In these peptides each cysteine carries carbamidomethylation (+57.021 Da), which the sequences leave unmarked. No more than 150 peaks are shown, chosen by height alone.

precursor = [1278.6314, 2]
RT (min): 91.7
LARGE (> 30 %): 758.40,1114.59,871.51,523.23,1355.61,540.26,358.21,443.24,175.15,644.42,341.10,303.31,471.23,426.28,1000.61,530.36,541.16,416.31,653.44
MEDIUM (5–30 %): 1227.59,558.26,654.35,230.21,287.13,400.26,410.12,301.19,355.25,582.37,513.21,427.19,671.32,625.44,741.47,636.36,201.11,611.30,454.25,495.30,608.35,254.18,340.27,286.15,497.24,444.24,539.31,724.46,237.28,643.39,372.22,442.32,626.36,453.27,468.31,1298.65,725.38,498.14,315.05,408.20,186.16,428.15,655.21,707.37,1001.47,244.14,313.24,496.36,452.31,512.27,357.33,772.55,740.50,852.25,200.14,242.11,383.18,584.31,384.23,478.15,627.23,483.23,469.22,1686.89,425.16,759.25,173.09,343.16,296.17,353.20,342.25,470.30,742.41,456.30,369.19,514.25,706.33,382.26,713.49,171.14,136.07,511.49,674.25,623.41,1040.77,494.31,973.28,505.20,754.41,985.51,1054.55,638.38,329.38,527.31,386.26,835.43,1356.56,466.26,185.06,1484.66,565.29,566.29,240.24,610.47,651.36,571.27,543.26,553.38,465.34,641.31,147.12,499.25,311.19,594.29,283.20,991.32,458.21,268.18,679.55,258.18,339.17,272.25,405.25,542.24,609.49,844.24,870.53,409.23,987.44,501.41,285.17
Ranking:
1) ANDGISIAQTTEGALNEINNNLQR: 0.99
Modified residues: none; Elemental formula: C104H174N34O41; Precursor error: -3.6 ppm; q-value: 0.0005; Precursor neutral mass: 2555.248 Da; Residues whose order the peaks leave open: A1-N2, T10-E12
Fragment annotation: 175.15 (y1); 186.16 (b2); 283.20 (b3-H2O); 285.17 (y2-H2O); 286.15 (y2-NH3); 301.19 (b3); 303.31 (y2); 341.10 (b4-NH3); 358.21 (b4); 416.31 (y3); 443.24 (a5); 453.27 (b5-H2O); 454.25 (b5-NH3); 471.23 (b5); 530.36 (y4); 540.26 (b6-H2O); 558.26 (b6); 643.39 (a7); 644.42 (y5); 653.44 (b7-H2O); 671.32 (b7); 724.46 (b8-H2O); 742.41 (b8); 758.40 (y6); 759.25 (y6 iso1); 870.53 (b9); 871.51 (y7); 1000.61 (y8); 1001.47 (y8 iso1); 1054.55 (b11-H2O); 1114.59 (y9); 1227.59 (y10); 1298.65 (y11); 1355.61 (y12); 1356.56 (y12 iso1); 1686.89 (y15)

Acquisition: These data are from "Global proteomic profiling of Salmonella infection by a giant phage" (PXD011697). Sample details: organism: Salmonella enterica serovar Typhimurium; material: cells; medium: M9CA medium with glucose. Protease: trypsin. The mass spectrometer was Orbitrap Fusion Lumos. Expect fragment mass errors of up to 0.5 m/z.